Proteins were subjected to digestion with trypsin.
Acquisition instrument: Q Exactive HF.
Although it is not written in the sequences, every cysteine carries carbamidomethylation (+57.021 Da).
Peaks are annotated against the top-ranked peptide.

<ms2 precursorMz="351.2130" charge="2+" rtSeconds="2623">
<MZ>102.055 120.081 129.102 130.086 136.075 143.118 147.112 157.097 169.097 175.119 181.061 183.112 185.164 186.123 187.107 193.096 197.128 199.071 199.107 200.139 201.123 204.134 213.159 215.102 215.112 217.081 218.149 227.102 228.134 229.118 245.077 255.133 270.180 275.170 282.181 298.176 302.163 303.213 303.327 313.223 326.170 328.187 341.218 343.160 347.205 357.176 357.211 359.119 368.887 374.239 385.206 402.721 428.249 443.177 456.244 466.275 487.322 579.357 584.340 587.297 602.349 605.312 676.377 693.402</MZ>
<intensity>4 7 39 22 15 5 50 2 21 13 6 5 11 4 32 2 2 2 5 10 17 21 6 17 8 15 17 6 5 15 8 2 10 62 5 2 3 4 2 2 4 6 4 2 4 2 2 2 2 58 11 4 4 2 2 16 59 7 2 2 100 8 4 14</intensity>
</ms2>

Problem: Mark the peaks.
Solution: 147.112 -> y1 +K, 218.149 -> y2 +A, 275.170 -> y3 +G, 374.239 -> y4 +V, 487.322 -> y5 +I, 602.349 -> y6 +D, 215.102 -> b2 +VD, 328.187 -> b3 +I, 129.102 -> y1-H2O, 130.086 -> y1-NH3, 200.139 -> y2-H2O, 201.123 -> y2-NH3, 357.211 -> y4-NH3, 584.340 -> y6-H2O, 187.107 -> a2, 157.097 -> internal-VG, 185.164 -> internal-IV-CO, 213.159 -> internal-IV, 228.134 -> internal-VGA, 229.118 -> internal-DI, 270.180 -> internal-IVG, 341.218 -> internal-IVGA, 385.206 -> internal-DIVG

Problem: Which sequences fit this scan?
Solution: VDIVGAK
Confidence: very high, 99%

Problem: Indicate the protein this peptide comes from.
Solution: Protein-export membrane protein SecF (secF, B9L685, Nautilia profundicola), residues 122 to 128.

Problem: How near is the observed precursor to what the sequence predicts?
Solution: With a calculated m/z of 351.2132, the error comes to -0.7 ppm.

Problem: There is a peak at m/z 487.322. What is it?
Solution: The peak at m/z 487.322 is y5: the last 5 residues (IVGAK), charge 1+.

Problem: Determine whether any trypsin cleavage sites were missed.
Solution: No missed sites.